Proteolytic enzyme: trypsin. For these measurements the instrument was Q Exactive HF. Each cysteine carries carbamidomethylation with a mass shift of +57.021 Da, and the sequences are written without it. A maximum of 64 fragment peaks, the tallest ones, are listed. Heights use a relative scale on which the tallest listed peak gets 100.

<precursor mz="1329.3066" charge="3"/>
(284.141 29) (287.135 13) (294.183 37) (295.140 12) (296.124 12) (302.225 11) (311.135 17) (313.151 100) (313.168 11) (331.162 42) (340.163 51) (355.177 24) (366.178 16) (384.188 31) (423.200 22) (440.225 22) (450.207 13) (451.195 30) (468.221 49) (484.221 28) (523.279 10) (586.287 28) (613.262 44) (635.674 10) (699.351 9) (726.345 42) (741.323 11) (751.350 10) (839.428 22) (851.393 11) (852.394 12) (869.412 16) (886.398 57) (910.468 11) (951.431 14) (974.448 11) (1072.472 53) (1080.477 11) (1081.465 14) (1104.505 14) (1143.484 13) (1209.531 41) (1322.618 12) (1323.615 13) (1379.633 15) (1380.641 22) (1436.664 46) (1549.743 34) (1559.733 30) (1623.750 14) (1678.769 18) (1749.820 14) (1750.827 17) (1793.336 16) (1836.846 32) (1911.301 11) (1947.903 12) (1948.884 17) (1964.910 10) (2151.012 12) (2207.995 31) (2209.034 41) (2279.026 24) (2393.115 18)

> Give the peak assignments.
313.15 b3-H2O, 886.40 y7, 1072.47 y8, 340.16 internal-PGGQ, 468.22 internal-PGGQGA, 1436.66 y12, 613.26 internal-PWAEE, 726.35 internal-PWAEEL, 331.16 b3, 1209.53 y9, 294.18 y2, 1549.74 y13, 1836.85 y16, 2208.00 y19, 384.19 b4-H2O, 284.14 internal-PW, 484.22 internal-PWAE, 586.29 y4, 2279.03 y20, 355.18 internal-APW, 1380.64 y11 iso1, 1678.77 y14, 1750.83 y15 iso1, 869.41 b10, 1379.63 y11, 1749.82 y15, 1104.51 y19²⁺, 287.14 internal-QSA, 1323.62 p-NH3³⁺, 852.39 b10-NH3, 2151.01 y18, 1322.62 y10, 1947.90 y17-NH3, 851.39 b10-H2O, 974.45 y17-NH3²⁺, 1964.91 y17

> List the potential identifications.
1. TQTAPGGQGAPWAEELLAGWQSAELGGLHWGQDYEFK, 0.99

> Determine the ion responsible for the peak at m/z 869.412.
The m/z 869.412 peak is b10, meaning the first 10 residues (TQTAPGGQGA), charge 1+.